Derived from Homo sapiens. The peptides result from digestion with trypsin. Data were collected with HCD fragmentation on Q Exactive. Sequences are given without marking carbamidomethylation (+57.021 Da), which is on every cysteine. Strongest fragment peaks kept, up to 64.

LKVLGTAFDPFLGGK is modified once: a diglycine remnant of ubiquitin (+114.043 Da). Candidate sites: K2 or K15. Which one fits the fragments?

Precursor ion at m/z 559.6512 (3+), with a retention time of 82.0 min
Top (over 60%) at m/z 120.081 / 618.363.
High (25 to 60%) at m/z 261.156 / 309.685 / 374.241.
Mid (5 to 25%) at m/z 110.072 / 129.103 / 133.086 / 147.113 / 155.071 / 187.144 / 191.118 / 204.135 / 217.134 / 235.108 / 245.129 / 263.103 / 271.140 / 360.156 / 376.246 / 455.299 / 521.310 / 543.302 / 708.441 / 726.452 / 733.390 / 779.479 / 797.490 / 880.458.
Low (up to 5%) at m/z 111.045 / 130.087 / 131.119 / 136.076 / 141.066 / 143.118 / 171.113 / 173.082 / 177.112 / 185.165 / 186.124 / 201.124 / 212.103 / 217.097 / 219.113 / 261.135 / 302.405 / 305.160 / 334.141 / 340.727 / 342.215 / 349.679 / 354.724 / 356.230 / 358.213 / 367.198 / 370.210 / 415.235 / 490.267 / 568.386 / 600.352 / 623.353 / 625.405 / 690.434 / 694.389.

Site = K2; peptide = LK[GG]VLGTAFDPFLGGK. K2, not K15, is consistent with y6²⁺ at 309.685, y4 at 374.241 and y6 at 618.363.

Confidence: very strong, 99%
Assigned peaks: 120.081 immonium F; 129.103 y1-H2O; 130.087 y1-NH3; 143.118 internal-LG-CO; 147.113 y1; 171.113 internal-LG; 186.124 y2-H2O; 191.118 internal-AF-CO; 204.135 y2; 217.134 internal-PF-CO; 219.113 internal-AF; 235.108 internal-FD-CO; 245.129 internal-PF; 261.156 y3; 263.103 internal-FD; 309.685 y6²⁺; 334.141 internal-AFD; 342.215 internal-K[GG]V; 354.724 b6-H2O²⁺; 356.230 b2; 358.213 internal-PFL; 360.156 internal-FDP; 367.198 y7²⁺; 374.241 y4; 415.235 internal-PFLG; 455.299 b3; 521.310 y5; 568.386 b4; 618.363 y6; 625.405 b5; 708.441 b6-H2O; 726.452 b6; 733.390 y7; 779.479 b7-H2O; 797.490 b7; 880.458 y8